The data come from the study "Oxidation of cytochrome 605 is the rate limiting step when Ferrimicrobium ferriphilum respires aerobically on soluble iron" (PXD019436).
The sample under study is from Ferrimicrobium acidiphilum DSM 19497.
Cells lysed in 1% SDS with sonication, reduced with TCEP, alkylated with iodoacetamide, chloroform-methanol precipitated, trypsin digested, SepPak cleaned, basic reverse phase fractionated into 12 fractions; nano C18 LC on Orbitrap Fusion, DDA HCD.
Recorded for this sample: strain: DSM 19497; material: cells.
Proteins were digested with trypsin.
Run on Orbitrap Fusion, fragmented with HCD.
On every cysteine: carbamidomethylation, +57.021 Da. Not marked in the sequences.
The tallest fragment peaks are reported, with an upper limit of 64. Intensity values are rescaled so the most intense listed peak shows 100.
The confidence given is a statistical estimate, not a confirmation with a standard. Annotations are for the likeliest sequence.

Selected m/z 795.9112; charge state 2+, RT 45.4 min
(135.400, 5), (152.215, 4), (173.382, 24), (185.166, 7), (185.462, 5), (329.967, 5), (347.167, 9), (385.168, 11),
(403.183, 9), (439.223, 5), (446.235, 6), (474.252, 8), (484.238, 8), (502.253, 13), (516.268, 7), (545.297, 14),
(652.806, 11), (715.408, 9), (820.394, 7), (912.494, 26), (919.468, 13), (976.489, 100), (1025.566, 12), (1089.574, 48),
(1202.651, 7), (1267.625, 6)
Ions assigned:
347.167  y3+ +GDR
446.235  y4+ +V
545.297  y5+ +V
715.408  y7+ +VA
919.468  y9+ +GM[Oxidation]
976.489  y10+ +G
1089.574  y11+ +I
1202.651  y12+ +L
502.253  b5+
912.494  y10-CH4SO+
1025.566  y11-CH4SO+
484.238  b5-H2O+
474.252  a5+
403.183  DSSL internal
Best hit: VDSSLIGGM[Oxidation]VAVVGDR
Assignment confidence: firm, 99%
Modifications: oxidation on M9; Calculated mass: 1589.8083 Da; Intensity explained: 74%; Cleavages seen: 8 of 15; Taxon: Ferrimicrobium acidiphilum; Order taken from the database: V1-S4, G8-M9, V10-A11, G14-R16